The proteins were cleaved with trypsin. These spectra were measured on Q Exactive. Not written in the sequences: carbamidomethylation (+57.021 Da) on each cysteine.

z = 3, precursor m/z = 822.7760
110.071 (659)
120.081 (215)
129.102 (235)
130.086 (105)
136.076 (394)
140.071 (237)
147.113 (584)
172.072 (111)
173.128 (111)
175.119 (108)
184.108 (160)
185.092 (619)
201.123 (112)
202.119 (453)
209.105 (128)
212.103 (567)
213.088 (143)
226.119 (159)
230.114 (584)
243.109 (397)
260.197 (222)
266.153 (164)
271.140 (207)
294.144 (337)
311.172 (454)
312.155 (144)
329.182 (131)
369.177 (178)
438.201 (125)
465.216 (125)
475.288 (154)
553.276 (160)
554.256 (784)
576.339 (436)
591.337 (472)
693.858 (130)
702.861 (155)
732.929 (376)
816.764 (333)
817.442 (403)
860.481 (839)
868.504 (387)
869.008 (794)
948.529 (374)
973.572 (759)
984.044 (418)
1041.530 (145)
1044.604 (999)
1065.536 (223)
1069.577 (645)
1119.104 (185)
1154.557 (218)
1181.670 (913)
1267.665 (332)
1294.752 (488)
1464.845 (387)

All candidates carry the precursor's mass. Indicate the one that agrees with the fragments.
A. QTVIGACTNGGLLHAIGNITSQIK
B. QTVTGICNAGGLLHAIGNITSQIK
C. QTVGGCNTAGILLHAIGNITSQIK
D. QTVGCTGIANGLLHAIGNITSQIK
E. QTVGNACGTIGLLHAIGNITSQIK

Result: E, QTVGNACGTIGLLHAIGNITSQIK. Matched b and y ions: 16 for A, 16 for B, 14 for C, 16 for D and 19 for E.

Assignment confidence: 99%
Fragment matches:
1044.604: y10
1181.670: y11
860.481: y8
869.008: y17^2+ isotope
554.256: b6-NH3
973.572: y9
110.071: imm. H
1069.577: y21^2+
147.113: y1
230.114: b2
212.103: b2-H2O
1294.752: y12
591.337: y11^2+
311.172: b3-H2O
202.119: a2
576.339: y5
984.044: y19^2+
243.109: internal GNA
1464.845: y14
868.504: y17^2+
732.929: y14^2+
948.529: y18^2+
816.764: parent-H2O^3+
1267.665: b13-H2O
129.102: y1-H2O
260.197: y2
1154.557: b12-H2O
271.140: internal VGN
1119.104: y22^2+
369.177: b4-NH3
553.276: b6-H2O
702.861: b14-H2O^2+
475.288: y4
312.155: b3-NH3
213.088: b2-NH3
329.182: b3
209.105: internal HA
201.123: internal TV
173.128: internal TV-CO
172.072: internal GN
130.086: y1-NH3